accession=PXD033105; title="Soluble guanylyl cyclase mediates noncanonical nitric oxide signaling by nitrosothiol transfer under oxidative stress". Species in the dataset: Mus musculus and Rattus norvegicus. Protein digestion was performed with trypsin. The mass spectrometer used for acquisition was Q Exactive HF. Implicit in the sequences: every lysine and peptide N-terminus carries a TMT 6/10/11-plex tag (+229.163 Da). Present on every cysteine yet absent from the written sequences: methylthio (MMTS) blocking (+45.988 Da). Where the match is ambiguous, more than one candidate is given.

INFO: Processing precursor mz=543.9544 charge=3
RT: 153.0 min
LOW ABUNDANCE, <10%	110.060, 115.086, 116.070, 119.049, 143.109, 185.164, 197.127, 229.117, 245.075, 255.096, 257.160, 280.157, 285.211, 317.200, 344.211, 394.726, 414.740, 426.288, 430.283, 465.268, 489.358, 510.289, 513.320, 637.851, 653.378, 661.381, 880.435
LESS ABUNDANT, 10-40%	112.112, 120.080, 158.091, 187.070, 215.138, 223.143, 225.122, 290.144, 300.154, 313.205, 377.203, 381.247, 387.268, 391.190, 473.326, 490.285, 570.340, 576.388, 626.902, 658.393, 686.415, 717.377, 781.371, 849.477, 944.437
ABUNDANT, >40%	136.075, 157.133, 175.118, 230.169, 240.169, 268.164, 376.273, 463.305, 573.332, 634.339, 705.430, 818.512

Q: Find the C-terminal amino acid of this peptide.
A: It is arginine (R).

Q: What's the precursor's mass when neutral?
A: From (m/z − 1.00728) × 3 we get 1628.841 Da.

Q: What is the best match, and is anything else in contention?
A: M(+15.99)ISGM(+15.99)YLGEIVR - 0.99

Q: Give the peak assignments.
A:
175.118 → y1
387.268 → y3
573.332 → y5
686.415 → y6
849.477 → y7
377.203 → b1
490.285 → b2
634.339 → b4
781.371 → b5
944.437 → b6
158.091 → y1-NH3
257.160 → y2-NH3
426.288 → b2-CH4SO
513.320 → b3-CH4SO
570.340 → b4-CH4SO
717.377 → b5-CH4SO
880.435 → b6-CH4SO
300.154 → internal LGE
136.075 → Y immonium
230.169 → cleaved tag

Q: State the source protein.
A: Hexokinase-3 (Hk3, Q3TRM8, Mus musculus), residues 749 to 760 (shared; other genes: 5).